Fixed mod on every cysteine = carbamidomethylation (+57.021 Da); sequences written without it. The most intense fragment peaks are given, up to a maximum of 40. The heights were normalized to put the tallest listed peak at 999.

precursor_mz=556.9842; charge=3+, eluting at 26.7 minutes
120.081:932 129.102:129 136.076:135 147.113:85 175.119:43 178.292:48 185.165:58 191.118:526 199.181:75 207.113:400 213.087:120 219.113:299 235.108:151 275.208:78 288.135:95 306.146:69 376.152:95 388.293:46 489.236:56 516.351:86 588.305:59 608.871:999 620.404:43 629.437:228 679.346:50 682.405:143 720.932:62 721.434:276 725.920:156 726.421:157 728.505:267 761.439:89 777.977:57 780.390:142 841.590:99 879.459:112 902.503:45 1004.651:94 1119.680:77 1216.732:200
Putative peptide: FASFPDYLVIQIKK 0.99
PTMs: none | Molecular formula: C82H125N17O20 | Monoisotopic mass: 1667.9287 Da | Error: +1.3 ppm | Bond coverage: 13 of 13 | Source protein: Ubiquitin carboxyl-terminal hydrolase 5 (Usp5, P56399) | Protein positions: 562-575 | Neutral mass: 1667.931 Da | Residues whose order the peaks leave open: none
Annotated peaks: {"120.081": "imm F", "129.102": "y1-H2O+", "136.076": "imm Y", "147.113": "y1+", "191.118": "a2+", "207.113": "internal SF-CO", "213.087": "internal PD", "219.113": "b2+", "235.108": "internal SF", "275.208": "y2+", "288.135": "b3-H2O+", "306.146": "b3+", "376.152": "internal PDY", "388.293": "y3+", "489.236": "internal PDYL", "516.351": "y4+", "588.305": "internal PDYLV", "608.871": "y10++", "629.437": "y5+", "682.405": "y11++", "725.920": "y12++", "726.421": "y12++ iso1", "728.505": "y6+", "761.439": "y13++", "841.590": "y7+", "1004.651": "y8+", "1119.680": "y9+", "1216.732": "y10+"}

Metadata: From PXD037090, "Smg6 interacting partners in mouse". Organism(s): Mus musculus. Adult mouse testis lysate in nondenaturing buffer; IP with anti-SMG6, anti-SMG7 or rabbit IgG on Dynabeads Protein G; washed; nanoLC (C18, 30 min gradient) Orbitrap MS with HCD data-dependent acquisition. The sample: material: chromatoid body from testis; genotype: control (Smg6 floxed, Ngn3-Cre negative); extract: DDX4 immunoprecipitation (chromatoid body isolation). Enzymatic digestion was performed using trypsin. Instrument used: LTQ Orbitrap Elite. Fragmentation used: HCD.